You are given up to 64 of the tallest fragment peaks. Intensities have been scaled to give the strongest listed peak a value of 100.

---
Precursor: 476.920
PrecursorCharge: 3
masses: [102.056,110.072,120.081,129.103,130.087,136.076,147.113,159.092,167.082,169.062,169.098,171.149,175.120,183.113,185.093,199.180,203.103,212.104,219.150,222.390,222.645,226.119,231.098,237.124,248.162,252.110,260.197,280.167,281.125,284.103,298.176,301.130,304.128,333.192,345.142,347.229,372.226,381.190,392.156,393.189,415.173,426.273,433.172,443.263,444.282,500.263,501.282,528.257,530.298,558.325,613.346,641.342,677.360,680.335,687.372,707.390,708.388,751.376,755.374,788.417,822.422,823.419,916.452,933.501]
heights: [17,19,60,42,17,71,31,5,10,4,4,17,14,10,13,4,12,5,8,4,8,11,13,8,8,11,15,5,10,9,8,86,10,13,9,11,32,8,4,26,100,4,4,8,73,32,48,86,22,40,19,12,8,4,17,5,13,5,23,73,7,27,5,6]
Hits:
#1 YHNLITENPSLK (99%)
Elemental formula: C64H101N17O20
Cleavages seen: 10 of 11
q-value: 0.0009
Protein match: nitric oxide dioxygenase (SMACR_05696, A0A8S8ZP45)
Position in protein: 30-41
Taxon: Sordaria macrospora
Cleavage: one end was not made by the enzyme
Order not shown by the fragments: Y1-H2
Matched peaks: b3 415.17, b4 528.26, b2 301.13, y7 788.42, y4 444.28, immonium Y 136.08, y1-H2O 129.10, y5 558.33, a4 500.26, y1 147.11, a5 613.35, immonium H 110.07, y6 687.37, immonium E 102.06, y1-NH3 130.09, y2 260.20, TE internal 231.10, PS internal 185.09, TE-CO internal 203.10, b5 641.34, HN internal 252.11, y3 347.23, PS-H2O internal 167.08, TEN internal 345.14, y4 2+ 222.65, PSL internal 298.18, NP internal 212.10, PSL-H2O internal 280.17, y4-H2O 426.27

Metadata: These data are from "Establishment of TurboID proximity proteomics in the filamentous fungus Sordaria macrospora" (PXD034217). The sample is from Sordaria macrospora. Recorded for this sample: material: mycelium; medium: Sordaria Westergaard's medium with 50 nM biotin and 40 mg/L arginine; time: 4 days growth; treatment: biotin boost 10 µM, 30 min; extract: biotin affinity purification (Strep-Tactin). Cleaved with trypsin. The peptides were measured on Q Exactive HF. Where isotope peaks gave a fragment's charge, it was converted to its singly charged m/z.